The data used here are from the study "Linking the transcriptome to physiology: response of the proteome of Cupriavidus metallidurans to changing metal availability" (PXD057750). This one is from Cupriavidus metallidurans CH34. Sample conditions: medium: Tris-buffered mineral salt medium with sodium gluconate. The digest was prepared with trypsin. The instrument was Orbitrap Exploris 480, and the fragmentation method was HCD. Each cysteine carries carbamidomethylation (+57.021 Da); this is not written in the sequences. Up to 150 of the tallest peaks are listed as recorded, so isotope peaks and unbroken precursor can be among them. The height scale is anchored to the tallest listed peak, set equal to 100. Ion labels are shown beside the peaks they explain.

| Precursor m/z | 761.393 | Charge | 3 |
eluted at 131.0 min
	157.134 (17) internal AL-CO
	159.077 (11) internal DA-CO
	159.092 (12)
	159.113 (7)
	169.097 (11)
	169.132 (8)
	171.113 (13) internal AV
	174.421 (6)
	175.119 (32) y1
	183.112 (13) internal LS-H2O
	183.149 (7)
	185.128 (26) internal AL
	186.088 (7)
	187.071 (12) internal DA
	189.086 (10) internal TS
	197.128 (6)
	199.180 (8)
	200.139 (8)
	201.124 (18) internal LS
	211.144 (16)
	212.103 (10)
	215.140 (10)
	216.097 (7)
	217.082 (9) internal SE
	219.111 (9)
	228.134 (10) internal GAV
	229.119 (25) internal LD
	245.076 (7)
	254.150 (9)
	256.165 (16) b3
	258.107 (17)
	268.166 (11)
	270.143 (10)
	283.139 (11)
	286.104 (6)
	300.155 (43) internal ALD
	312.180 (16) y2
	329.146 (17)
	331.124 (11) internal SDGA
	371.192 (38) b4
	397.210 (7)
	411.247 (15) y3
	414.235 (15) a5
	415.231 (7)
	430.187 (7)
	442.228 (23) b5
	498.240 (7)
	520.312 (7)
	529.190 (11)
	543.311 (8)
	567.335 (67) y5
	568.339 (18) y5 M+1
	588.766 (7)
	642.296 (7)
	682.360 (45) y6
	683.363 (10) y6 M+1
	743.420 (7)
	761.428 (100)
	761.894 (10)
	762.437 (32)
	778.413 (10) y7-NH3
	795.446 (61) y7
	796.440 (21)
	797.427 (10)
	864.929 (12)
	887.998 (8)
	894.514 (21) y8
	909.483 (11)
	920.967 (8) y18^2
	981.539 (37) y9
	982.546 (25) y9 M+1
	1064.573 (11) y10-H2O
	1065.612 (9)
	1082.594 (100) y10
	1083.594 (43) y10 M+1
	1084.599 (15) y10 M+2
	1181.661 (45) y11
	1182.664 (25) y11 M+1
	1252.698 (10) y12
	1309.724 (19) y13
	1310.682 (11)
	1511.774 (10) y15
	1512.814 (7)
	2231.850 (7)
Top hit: AALDALSESDGAVTSVLN(+0.98)GVVHR - high, 98%
PTMs: deamidation on N18 | Calculated mass: 2281.1550 Da | Share of listed intensity explained: 64% | Bonds covered: 16 of 22 | Species: Cupriavidus metallidurans | Stretches of unproven order: A1-L3, L6-E8, S9-D10, G19-V20